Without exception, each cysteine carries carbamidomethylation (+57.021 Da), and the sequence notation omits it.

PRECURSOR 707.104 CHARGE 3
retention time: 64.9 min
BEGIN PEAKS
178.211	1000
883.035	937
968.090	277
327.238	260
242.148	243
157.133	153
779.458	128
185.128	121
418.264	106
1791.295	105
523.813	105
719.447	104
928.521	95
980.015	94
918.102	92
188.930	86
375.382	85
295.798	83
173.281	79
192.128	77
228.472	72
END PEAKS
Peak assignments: [(883.035, "y17^2"), (968.090, "y19^2"), (242.148, "b3"), (157.133, "a2"), (779.458, "y7"), (185.128, "b2"), (418.264, "y4"), (523.813, "y10^2")]
Possible peptides:
1. ALGIPARPVVVGPITFLALSK 0.90
Molecular formula: C101H171N25O24; Calculated monoisotopic mass: 2118.2929 Da; Backbone bonds with an ion: 6 of 20; Source protein: 5-methyltetrahydropteroyltriglutamate--homocysteine methyltransferase (metE, A0R6Q9); Protein positions: 164-184

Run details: Biological source: Mycolicibacterium smegmatis. Conditions of this sample: material: cells; genotype: ApeB-FLAG; treatment: anhydrotetracycline induction; dose: 10 ng/mL anhydrotetracycline; time: stationary phase (24 h); medium: Middlebrook 7H9 with 0.2% glycerol and 0.05% Tween 80; extract: anti-FLAG immunoprecipitation eluate. Peptides were generated by digestion with trypsin. Instrument = Orbitrap Fusion Lumos; fragmentation = HCD.